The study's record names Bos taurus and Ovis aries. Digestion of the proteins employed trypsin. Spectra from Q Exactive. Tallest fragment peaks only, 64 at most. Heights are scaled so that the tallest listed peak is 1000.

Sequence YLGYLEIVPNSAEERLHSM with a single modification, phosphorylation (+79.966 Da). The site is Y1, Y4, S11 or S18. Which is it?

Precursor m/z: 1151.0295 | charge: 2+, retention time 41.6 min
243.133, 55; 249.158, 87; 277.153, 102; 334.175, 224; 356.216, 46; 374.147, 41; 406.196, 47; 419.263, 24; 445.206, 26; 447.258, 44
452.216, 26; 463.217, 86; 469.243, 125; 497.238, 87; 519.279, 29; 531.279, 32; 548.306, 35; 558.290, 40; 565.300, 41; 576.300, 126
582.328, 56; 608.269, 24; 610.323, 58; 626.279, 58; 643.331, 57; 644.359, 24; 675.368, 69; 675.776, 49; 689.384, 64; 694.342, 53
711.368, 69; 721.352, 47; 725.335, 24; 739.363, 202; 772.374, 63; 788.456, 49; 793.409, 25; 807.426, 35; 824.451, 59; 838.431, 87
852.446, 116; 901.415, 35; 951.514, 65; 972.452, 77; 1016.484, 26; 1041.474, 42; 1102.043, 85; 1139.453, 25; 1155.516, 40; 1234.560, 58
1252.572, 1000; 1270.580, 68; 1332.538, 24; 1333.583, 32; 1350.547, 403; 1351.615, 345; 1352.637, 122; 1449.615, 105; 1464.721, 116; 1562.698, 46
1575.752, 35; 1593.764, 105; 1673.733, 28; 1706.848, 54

The modified residue is S11: YLGYLEIVPNS(+79.97)AEERLHSM. b6 at 739.363, b7 at 852.446 and y11 at 1350.547: consistent with S11, not with Y4. The fragment evidence, y5 at 643.331, y6 at 772.374 and y8 at 972.452, agrees with S11 but not with S18. b3 at 334.175, b6 at 739.363 and y11 at 1350.547 will fit S11 but will not fit Y1.

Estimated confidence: 0.99
Ions assigned: 243.13 = int. LE, 249.16 = a2, 277.15 = b2, 334.18 = b3, 356.22 = int. LEI, 374.15 = y3, 406.20 = int. YLE, 447.26 = int. LGYL, 463.22 = int. GYLE, 469.24 = a4, 497.24 = b4, 519.28 = int. YLEI, 582.33 = a5, 610.32 = b5, 643.33 = y5, 675.78 = y11++, 711.37 = a6, 721.35 = b6-H2O, 739.36 = b6, 772.37 = y6, 824.45 = a7, 852.45 = b7, 901.42 = y7, 951.51 = b8, 972.45 = y8, 1041.47 = y9-H3PO4, 1102.04 = p-H3PO4++, 1139.45 = y9, 1155.52 = y10-H3PO4, 1252.57 = y11-H3PO4, 1332.54 = y11-H2O, 1350.55 = y11, 1449.62 = y12, 1464.72 = y13-H3PO4, 1562.70 = y13, 1593.76 = y14-H3PO4, 1673.73 = y14-H2O, 1706.85 = y15-H3PO4